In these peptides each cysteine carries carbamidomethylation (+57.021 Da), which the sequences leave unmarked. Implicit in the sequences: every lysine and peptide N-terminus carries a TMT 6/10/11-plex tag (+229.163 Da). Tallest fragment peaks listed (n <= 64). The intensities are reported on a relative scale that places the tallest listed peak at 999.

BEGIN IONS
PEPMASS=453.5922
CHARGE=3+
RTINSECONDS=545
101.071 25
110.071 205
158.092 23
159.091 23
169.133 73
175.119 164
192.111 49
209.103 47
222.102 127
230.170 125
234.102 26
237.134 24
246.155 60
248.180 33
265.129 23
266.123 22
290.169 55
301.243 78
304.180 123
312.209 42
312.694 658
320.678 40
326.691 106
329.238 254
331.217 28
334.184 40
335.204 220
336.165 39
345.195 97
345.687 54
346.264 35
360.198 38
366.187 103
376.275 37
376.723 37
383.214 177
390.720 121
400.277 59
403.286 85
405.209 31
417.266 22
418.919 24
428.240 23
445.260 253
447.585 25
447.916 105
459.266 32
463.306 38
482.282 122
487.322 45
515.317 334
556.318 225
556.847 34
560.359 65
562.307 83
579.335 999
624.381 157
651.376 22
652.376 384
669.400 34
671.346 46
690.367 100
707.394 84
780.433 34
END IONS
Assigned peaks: [(175.119, "y1"), (246.155, "y2"), (383.214, "y3"), (192.111, "y3++"), (482.282, "y4"), (579.335, "y5"), (290.169, "y5++"), (707.394, "y6"), (329.238, "b1"), (515.317, "b2"), (652.376, "b3"), (326.691, "b3++"), (780.433, "b4"), (390.720, "b4++"), (158.092, "y1-NH3"), (366.187, "y3-NH3"), (562.307, "y5-NH3"), (690.367, "y6-NH3"), (345.687, "y6-NH3++"), (301.243, "a1"), (487.322, "a2"), (624.381, "a3"), (447.585, "p-H2O+++"), (447.916, "p-NH3+++"), (209.103, "int HA"), (237.134, "int VH"), (266.123, "int HQ"), (334.184, "int PVH"), (101.071, "Q immonium"), (110.071, "H immonium"), (159.091, "W immonium"), (230.170, "cleaved tag")]
Rank 1: VWHQPVHAR
Certainty: 0.99
PTMs: only the fixed ones
Calculated monoisotopic mass: 1357.7570 Da
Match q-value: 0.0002
Source protein: Squalene synthase (CTHT_0047830, G0SAU6)
Protein positions: 25-33
Measured neutral mass: 1357.755 Da
Residues the ladder does not order: none

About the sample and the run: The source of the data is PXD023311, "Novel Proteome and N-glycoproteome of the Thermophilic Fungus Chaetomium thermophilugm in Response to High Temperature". Sample origin: Thermochaetoides thermophila. Recorded for this sample: strain: CGMCC 3.17990; material: mycelium; medium: CCM medium; time: 3 days growth; temperature: 30, 50 and 55 °C mixed in one TMT set; fraction: 10. Proteins were subjected to digestion with trypsin. The fragmentation method was HCD, and the measurements were made on Q Exactive Plus.